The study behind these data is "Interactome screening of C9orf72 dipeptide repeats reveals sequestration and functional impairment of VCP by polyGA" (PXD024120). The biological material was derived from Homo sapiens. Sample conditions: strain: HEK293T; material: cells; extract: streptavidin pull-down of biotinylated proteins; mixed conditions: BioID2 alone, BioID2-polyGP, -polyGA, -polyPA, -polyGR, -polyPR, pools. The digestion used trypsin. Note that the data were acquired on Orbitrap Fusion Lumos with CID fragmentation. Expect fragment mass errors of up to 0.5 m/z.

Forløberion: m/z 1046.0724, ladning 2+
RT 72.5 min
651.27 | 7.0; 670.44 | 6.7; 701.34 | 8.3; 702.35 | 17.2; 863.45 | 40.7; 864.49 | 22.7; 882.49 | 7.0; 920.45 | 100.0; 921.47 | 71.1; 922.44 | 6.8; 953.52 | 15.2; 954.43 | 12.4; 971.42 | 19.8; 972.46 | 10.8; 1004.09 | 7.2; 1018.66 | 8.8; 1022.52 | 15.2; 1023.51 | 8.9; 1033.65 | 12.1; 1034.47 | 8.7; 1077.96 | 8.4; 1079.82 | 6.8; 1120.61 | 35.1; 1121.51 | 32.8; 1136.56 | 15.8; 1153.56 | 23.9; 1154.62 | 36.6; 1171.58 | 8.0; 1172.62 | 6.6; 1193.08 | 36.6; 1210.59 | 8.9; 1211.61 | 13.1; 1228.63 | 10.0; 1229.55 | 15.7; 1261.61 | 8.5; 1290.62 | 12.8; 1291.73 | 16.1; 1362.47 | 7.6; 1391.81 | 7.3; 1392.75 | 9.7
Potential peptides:
1) TWIEGLTGLSIGPDFQK(tmt)	probable
Mods: a TMT 6/10/11-plex tag on K17
Chemical formula: C94[13C]4H152N21[15N]O28
Mass error: +2.5 ppm
Cleavages seen: 7 of 16
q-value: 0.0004
Organism: Homo sapiens
Measured neutral mass: 2090.130 Da
Order taken from the database: T1-L6, G8-L9, P13-D14, F15-K17
Interpreted peaks:
ion	m/z
y3	651.27
y5	863.45
y5 iso1	864.49
y6	920.45
y6 iso1	921.47
b9-H2O	953.52
b9	971.42
b9 iso1	972.46
y7	1033.65
y7 iso1	1034.47
y8	1120.61
b11-H2O	1153.56
b11	1171.58
b11 iso1	1172.62
b12-H2O	1210.59
b12	1228.63
y10	1290.62
y11	1391.81